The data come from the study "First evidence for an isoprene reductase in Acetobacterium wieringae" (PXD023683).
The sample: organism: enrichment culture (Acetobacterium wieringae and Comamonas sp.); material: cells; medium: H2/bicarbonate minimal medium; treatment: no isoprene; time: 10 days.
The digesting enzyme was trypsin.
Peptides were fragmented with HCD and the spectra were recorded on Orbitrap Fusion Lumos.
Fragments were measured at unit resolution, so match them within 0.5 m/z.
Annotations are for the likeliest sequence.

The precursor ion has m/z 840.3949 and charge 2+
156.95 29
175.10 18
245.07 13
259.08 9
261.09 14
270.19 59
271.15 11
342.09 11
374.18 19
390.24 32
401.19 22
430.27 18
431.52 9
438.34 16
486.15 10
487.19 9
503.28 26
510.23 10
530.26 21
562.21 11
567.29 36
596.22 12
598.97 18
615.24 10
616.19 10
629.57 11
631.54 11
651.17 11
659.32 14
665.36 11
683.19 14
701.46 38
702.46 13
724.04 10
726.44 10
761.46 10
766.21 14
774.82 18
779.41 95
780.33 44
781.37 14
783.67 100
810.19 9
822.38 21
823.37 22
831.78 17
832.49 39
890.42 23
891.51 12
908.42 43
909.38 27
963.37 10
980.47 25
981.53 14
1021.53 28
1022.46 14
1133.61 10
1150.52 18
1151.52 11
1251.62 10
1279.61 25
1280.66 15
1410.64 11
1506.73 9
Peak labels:
  779.41 y7
  270.19 b2
  780.33 y7+i
  908.42 y8
  567.29 y5
  390.24 y7²⁺
  1021.53 y9
  909.38 y8+i
  1279.61 y11
  980.47 b8-H2O
  890.42 y8-H2O
  401.19 b3
  530.26 b4
  1150.52 y10
  438.34 y4
  1280.66 y11+i
  981.53 b8-H2O+i
  659.32 b5
  1022.46 y9+i
  891.51 y8-H2O+i
  1151.52 y10+i
  1410.64 y12
  665.36 y6-NH3
Assignment: [+43.0058]-ILMEEIEPDEGSFK
Match confidence: 90%
Runners-up: none
Molecular formula: C73H114N16O27S
Calculated monoisotopic mass: 1678.7760 Da
Precursor mass error: -0.5 ppm
Intensity explained: 47%
Backbone bonds with an ion: 8 of 13
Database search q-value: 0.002